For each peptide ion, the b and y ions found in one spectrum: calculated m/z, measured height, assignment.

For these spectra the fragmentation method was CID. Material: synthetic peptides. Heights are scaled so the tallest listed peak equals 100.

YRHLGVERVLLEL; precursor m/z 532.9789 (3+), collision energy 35
733.417,100.00% b(12)++
668.896,24.00% b(11)++
612.354,13.00% b(10)++
363.706,2.00% b(6)++
374.229,2.00% y(3)
457.231,2.00% b(3)
506.278,2.00% b(8)++
742.482,2.00% y(6)
261.145,1.00% y(2)
555.812,1.00% b(9)++

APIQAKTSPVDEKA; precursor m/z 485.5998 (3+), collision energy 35
462.219,100.00% y(4)
643.851,30.00% y(12)++
554.803,28.00% b(11)++
329.674,26.00% y(6)++
587.309,26.00% y(11)++
347.193,18.99% y(3)
692.378,18.99% y(13)++
658.341,18.01% y(6)
683.372,13.00% b(13)++
523.280,8.00% y(10)++
609.372,7.00% b(6)
797.452,7.00% b(8)
561.288,6.00% y(5)
169.097,5.00% b(2)
399.229,5.00% b(8)++
410.240,5.00% b(4)
373.190,4.00% y(7)++
447.756,4.00% b(9)++
619.325,4.00% b(12)++
282.181,3.00% b(3)
355.713,3.00% b(7)++
423.714,3.00% y(8)++
497.290,3.00% b(10)++
745.373,3.00% y(7)
846.420,3.00% y(8)
218.150,2.00% y(2)
710.420,2.00% b(7)

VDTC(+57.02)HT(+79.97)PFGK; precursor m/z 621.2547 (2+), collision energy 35
514.207,100.00% y(8)++
448.255,64.99% y(4)
613.240,33.01% b(5)
794.254,17.00% b(6)
766.328,13.00% y(6)
1038.375,13.00% b(8)
1095.396,7.00% b(9)
204.134,5.00% y(2)
463.683,4.00% y(7)++
1027.407,4.00% y(8)
215.103,3.00% b(2)
316.150,3.00% b(3)
351.203,3.00% y(3)
315.138,2.00% y(5)++
446.157,2.00% b(7)++
476.181,2.00% b(4)
548.202,2.00% b(9)++
629.269,2.00% y(5)
383.668,1.00% y(6)++

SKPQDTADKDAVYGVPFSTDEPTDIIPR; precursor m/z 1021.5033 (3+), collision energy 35
788.386,100.00% b(15)++
1487.738,91.99% y(13)
1488.235,73.00% y(27)++
744.372,64.01% y(13)++
1575.765,30.00% b(15)
811.467,25.00% y(7)
1396.169,18.99% b(26)++
1424.188,18.01% y(26)++
940.510,16.00% y(8)
1126.521,15.00% b(21)++
1243.616,15.00% y(11)
910.447,10.00% b(17)++
1055.537,10.00% y(9)
1062.000,10.00% b(20)++
1156.584,10.00% y(10)
738.852,9.00% b(14)++
1256.612,9.00% b(12)
710.341,8.00% b(13)++
843.384,8.00% b(8)
1157.543,8.00% b(11)
903.949,7.00% y(16)++
1254.119,7.00% y(23)++
1283.085,7.00% b(24)++
1339.627,7.00% b(25)++
498.340,6.00% y(4)
1004.487,6.00% b(19)++
1110.563,6.00% y(20)++
628.810,5.00% b(12)++
836.912,5.00% b(16)++
953.483,5.00% y(17)++
1419.675,5.00% b(13)
1643.828,5.00% y(15)
793.907,4.00% y(14)++
1086.506,4.00% b(10)
1390.685,4.00% y(12)
385.256,3.00% y(3)
556.273,3.00% b(5)
657.320,3.00% b(6)
728.357,3.00% b(7)
822.417,3.00% y(15)++
971.479,3.00% b(9)
1311.632,3.00% y(24)++
613.367,2.00% y(5)
989.002,2.00% y(18)++
1175.048,2.00% b(22)++
1225.572,2.00% b(23)++
1476.697,2.00% b(14)
1586.806,2.00% y(14)
406.237,1.00% y(7)++
622.312,1.00% y(11)++
714.414,1.00% y(6)
1168.076,1.00% y(21)++
1203.595,1.00% y(22)++